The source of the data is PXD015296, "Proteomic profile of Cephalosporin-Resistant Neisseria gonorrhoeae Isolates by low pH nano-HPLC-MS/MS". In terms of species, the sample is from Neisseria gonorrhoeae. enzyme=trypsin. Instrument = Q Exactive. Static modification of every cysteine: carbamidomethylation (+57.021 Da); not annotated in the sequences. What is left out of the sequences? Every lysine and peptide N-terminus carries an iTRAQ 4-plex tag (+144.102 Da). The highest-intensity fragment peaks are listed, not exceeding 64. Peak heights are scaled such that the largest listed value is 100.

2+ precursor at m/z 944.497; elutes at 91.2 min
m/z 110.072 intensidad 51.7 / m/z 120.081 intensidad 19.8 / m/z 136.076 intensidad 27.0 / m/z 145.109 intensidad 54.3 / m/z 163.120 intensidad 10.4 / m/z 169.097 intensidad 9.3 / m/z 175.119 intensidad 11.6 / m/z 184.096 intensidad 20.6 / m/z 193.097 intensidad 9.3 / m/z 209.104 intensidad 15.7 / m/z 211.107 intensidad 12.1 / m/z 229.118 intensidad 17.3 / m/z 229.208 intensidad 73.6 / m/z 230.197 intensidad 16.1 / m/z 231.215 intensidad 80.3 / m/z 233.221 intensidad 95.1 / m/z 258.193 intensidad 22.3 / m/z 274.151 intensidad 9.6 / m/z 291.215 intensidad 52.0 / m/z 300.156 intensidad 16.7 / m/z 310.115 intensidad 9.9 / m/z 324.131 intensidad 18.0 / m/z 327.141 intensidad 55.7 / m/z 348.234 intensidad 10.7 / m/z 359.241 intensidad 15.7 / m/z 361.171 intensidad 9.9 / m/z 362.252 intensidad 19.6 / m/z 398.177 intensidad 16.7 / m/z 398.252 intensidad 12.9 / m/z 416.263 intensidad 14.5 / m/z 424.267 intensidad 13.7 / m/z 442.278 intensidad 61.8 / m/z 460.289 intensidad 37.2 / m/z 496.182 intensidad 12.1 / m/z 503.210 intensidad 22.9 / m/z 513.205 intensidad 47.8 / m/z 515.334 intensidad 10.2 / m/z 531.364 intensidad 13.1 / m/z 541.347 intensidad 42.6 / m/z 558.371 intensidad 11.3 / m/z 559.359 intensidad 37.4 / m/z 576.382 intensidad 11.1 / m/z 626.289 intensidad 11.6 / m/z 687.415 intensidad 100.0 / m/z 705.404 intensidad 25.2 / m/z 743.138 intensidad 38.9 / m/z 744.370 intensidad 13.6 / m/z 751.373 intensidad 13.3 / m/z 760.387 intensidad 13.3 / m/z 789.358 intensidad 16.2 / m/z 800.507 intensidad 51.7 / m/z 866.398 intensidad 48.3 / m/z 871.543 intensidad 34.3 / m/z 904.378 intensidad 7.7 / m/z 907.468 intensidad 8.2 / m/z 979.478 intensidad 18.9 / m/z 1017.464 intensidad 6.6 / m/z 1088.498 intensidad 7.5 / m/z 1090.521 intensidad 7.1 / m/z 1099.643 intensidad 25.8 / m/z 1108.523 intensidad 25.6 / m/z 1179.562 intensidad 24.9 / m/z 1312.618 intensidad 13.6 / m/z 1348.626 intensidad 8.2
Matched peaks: {"y3": 327.141, "y4": 398.177, "y5": 513.205, "y6": 626.289, "y7": 789.358, "y8": 904.378, "y9": 1017.464, "y10": 1088.498, "b1": 258.193, "b2": 359.241, "b3": 460.289, "b4": 559.359, "b5": 687.415, "b6": 800.507, "b7": 871.543, "b9": 1099.643, "y3-NH3": 310.115, "y5-NH3": 496.182, "y12-NH3": 1312.618, "b3-H2O": 442.278, "b4-H2O": 541.347, "a1": 230.197, "a4": 531.364, "internal AH": 209.104, "internal ID": 229.118, "internal AID": 300.156, "internal N[Deamidated]AH": 324.131, "immonium H": 110.072, "immonium Y": 136.076, "cleaved tag": 145.109}
Putative IDs: {"ITTVQLAIDYIN[Deamidated]AHNG": "95%"}
Chemical formula: C81[13C]3H134N21[15N]O27 | Calculated mass: 1886.9860 Da | Intensity explained: 52% | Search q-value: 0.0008 | From protein: Acyl carrier protein (acpP, Q5F604) | Location: 63-78 | Precursor neutral mass: 1886.979 Da | Order taken from the database: H14-G16